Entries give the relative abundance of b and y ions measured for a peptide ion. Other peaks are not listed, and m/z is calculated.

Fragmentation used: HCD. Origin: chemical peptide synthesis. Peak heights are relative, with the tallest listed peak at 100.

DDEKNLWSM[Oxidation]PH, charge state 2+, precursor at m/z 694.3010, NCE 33
156.077   50% = y1
231.061   17% = b2
253.130   100% = y2
337.142   2% = y5 2+
360.104   8% = b3
400.165   7% = y3
451.206   1% = b7 2+
487.197   26% = y4
488.199   9% = b4
494.722   1% = b8 2+
514.753   10% = y8 2+
579.274   6% = y9 2+
602.242   14% = b5
636.788   2% = y10 2+
673.276   23% = y5
715.326   9% = b6
786.360   11% = y6
900.403   13% = y7
901.405   7% = b7
988.437   1% = b8
1028.498   2% = y8
1135.472   2% = b9

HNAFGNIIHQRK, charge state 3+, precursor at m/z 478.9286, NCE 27
147.113   34% = y1
252.109   30% = b2
284.669   27% = y4 2+
323.146   9% = b3
341.211   16% = y5 2+
431.272   25% = y3
434.227   9% = b8 2+
556.820   26% = y9 2+
568.331   100% = y4
592.338   52% = y10 2+
641.279   65% = b6
649.360   89% = y11 2+
681.415   34% = y5
754.363   49% = b7
867.447   15% = b8

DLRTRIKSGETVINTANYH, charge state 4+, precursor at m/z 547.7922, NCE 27
156.077   100% = y1
229.118   8% = b2
419.902   5% = b11 3+
452.925   12% = b12 3+
490.619   5% = b13 3+
504.220   12% = y4
516.267   5% = y14 3+
578.825   5% = b10 2+
605.268   18% = y5
629.349   15% = b11 2+
678.883   88% = b12 2+
719.311   26% = y6
735.425   17% = b13 2+
792.447   7% = b14 2+
832.395   8% = y7

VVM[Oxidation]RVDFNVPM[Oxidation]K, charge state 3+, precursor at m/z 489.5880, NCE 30
147.113   16% = y1
196.104   1% = y3 2+
199.144   21% = b2
294.148   7% = y2
358.692   8% = b6 2+
391.201   100% = y3
490.269   22% = y4
502.281   5% = b4
561.292   5% = y9 2+
604.312   8% = y5
634.810   52% = y10 2+
684.344   37% = y11 2+
716.376   14% = b6
751.381   6% = y6
863.444   9% = b7
866.408   2% = y7
977.487   33% = b8
1076.556   2% = b9